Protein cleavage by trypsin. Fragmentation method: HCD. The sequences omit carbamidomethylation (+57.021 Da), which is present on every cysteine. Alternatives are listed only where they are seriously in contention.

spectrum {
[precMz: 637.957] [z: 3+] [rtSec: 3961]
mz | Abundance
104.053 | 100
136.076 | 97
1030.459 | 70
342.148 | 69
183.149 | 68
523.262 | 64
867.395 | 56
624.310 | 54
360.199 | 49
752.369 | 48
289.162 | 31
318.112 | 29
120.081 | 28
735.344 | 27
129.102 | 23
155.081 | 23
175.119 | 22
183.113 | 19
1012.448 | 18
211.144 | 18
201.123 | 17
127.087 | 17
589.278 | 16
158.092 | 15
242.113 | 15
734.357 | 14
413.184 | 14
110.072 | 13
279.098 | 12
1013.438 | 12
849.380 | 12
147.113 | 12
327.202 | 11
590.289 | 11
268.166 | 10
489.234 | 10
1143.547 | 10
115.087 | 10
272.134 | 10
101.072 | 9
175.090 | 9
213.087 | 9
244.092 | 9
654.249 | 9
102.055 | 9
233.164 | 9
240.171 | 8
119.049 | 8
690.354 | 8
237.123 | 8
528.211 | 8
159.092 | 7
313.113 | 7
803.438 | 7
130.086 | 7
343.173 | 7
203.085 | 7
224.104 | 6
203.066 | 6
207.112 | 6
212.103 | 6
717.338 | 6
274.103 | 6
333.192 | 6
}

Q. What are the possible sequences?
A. [Gln->pyro-Glu]-QVMADSGPIYDQTYAGGR
Assignment confidence: firm

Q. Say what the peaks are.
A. y1 (175.119); y3 (289.162); y4 (360.199); y5 (523.262); y6 (624.310); y7 (752.369); y8 (867.395); y9 (1030.459); y10 (1143.547); b3 (342.148); b4 (413.184); b5 (528.211); y1-NH3 (158.092); y3-NH3 (272.134); y4-NH3 (343.173); y7-H2O (734.357); y7-NH3 (735.344); y8-H2O (849.380); y9-H2O (1012.448); y9-NH3 (1013.438); b7-H2O (654.249); a2 (183.113); int(GP-CO) (127.087); int(GP) (155.081); int(MA-CO) (175.090); int(PI-CO) (183.149); int(DS) (203.066); int(MA) (203.085); int(PI) (211.144); int(SGP-H2O) (224.104); int(SGP) (242.113); int(DQ) (244.092); int(GPI) (268.166); int(ADS) (274.103); int(YD) (279.098); int(MAD) (318.112); int(PIYD) (489.234); Q immonium (101.072); M immonium (104.053); Y immonium (136.076)